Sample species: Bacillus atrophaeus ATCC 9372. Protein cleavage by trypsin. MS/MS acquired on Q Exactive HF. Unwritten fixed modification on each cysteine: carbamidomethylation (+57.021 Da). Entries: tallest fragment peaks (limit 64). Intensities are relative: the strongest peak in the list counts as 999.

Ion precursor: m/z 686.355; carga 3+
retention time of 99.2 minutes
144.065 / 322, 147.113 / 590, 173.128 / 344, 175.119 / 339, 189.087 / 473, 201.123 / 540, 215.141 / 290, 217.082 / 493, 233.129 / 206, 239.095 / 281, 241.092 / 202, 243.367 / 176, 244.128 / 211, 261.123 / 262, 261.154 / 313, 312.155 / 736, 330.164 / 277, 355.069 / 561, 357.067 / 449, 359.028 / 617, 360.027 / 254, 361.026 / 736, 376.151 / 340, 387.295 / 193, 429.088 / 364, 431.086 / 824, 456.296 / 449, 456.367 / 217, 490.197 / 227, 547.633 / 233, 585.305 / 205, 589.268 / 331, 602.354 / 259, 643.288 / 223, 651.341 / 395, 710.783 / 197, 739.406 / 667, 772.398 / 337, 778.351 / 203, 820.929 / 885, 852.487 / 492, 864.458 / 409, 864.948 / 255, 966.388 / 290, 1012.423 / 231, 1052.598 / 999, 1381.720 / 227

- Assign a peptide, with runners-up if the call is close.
  DTLSPYDNVTVIHQDVLK, probability 99%

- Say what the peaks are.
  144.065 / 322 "?", 147.113 / 590 "y1", 173.128 / 344 "?", 175.119 / 339 "?", 189.087 / 473 "a2", 201.123 / 540 "?", 215.141 / 290 "?", 217.082 / 493 "b2", 233.129 / 206 "?", 239.095 / 281 "?", 241.092 / 202 "?", 243.367 / 176 "?", 244.128 / 211 "?", 261.123 / 262 "?", 261.154 / 313 "?", 312.155 / 736 "b3-H2O", 330.164 / 277 "b3", 355.069 / 561 "?", 357.067 / 449 "?", 359.028 / 617 "?", 360.027 / 254 "?", 361.026 / 736 "?", 376.151 / 340 "internal-PYD", 387.295 / 193 "?", 429.088 / 364 "?", 431.086 / 824 "?", 456.296 / 449 "?", 456.367 / 217 "?", 490.197 / 227 "?", 547.633 / 233 "?", 585.305 / 205 "?", 589.268 / 331 "?", 602.354 / 259 "y5", 643.288 / 223 "?", 651.341 / 395 "?", 710.783 / 197 "?", 739.406 / 667 "y6", 772.398 / 337 "y13^2", 778.351 / 203 "?", 820.929 / 885 "y14^2", 852.487 / 492 "y7", 864.458 / 409 "y15^2", 864.948 / 255 "?", 966.388 / 290 "?", 1012.423 / 231 "?", 1052.598 / 999 "y9", 1381.720 / 227 "?"